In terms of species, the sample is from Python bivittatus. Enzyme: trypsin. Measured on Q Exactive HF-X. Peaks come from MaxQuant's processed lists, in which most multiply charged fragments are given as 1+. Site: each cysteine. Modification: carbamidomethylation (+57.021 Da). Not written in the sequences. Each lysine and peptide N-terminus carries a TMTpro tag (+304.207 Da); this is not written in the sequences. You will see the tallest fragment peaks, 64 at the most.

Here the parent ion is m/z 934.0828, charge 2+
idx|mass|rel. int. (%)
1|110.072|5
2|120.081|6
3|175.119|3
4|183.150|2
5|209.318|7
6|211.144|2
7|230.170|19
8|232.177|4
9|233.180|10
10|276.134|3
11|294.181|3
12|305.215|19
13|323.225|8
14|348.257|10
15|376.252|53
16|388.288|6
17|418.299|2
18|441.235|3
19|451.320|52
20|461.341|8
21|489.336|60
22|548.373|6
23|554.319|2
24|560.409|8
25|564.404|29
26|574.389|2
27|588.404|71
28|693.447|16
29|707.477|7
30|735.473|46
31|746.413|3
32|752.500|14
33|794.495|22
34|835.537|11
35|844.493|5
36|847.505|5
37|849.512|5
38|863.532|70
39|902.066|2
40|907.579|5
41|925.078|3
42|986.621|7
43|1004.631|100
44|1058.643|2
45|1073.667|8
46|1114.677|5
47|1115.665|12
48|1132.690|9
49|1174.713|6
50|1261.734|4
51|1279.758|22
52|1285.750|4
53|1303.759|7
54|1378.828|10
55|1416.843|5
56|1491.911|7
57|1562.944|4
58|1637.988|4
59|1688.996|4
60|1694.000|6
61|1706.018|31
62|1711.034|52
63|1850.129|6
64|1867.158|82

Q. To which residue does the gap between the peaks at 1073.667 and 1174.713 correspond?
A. The distance between the peaks is 101.046, which fits the residue mass of threonine (T), 101.048.

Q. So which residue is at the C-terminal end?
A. Lysine (K).

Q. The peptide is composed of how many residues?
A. Residues: 11.

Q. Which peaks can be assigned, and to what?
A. 451.320 y1; 564.404 y2; 693.447 y3; 794.495 y4; 907.579 y5; 1004.631 y6; 1132.690 y7; 1279.758 y8; 1378.828 y9; 1491.911 y10; 376.252 b1; 489.336 b2; 588.404 b3; 735.473 b4; 863.532 b5; 1073.667 b7; 1174.713 b8; 1303.759 b9; 1416.843 b10; 986.621 y6-18; 1114.677 y7-18; 1115.665 y7-17; 1285.750 b9-18; 348.257 a1; 461.341 a2; 560.409 a3; 707.477 a4; 835.537 a5; 925.078 p-18^2+; 1867.158 p; 183.150 int. PL-28; 211.144 int. PL; 276.134 int. FQ; 441.235 int. PLTE; 554.319 int. PLTEL; 120.081 imm F; 305.215 cleaved tag

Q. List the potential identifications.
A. ALVFQPLTELK - firm

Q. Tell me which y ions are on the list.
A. y1, y2, y3, y4, y5, y6, y7, y8, y9 and y10.